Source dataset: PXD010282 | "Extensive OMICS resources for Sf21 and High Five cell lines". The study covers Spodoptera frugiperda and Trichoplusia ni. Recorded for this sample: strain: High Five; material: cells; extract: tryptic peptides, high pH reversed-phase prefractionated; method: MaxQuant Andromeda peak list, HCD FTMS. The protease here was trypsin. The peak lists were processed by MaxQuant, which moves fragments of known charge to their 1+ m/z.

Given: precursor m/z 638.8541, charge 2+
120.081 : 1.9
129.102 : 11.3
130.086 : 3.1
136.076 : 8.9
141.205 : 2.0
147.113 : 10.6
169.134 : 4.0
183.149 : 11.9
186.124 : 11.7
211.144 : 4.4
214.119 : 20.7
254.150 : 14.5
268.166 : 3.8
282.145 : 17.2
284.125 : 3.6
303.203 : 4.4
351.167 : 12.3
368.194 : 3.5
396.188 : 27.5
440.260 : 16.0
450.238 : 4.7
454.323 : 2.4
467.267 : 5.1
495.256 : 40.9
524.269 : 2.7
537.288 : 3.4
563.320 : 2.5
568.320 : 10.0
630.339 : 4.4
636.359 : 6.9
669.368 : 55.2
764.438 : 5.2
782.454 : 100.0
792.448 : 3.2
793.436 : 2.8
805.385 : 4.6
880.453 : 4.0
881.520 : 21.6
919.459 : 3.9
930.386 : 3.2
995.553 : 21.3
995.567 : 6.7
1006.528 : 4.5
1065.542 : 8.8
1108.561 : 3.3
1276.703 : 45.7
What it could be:
1) [-17.0265]-QAVNVLTQHGVK | 0.99
PTMs: cyclisation to pyroglutamate on the N-terminus
Molecular formula: C56H93N17O17
Matched intensity: 75%
Bonds covered: 8 of 11
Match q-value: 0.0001
Precursor neutral mass: 1275.694 Da
Labelled peaks: y1-H2O (129.102); y1-NH3 (130.086); y1 (147.113); internal VN-CO (186.124); internal VN (214.119); a3 (254.150); b3 (282.145); y3 (303.203); a4 (368.194); b4 (396.188); y4 (440.260); b5 (495.256); y5 (568.320); precursor-NH3(2+) (630.339); y6 (669.368); y7-H2O (764.438); y7 (782.454); y8 (881.520); y9 (995.567); precursor (1276.703)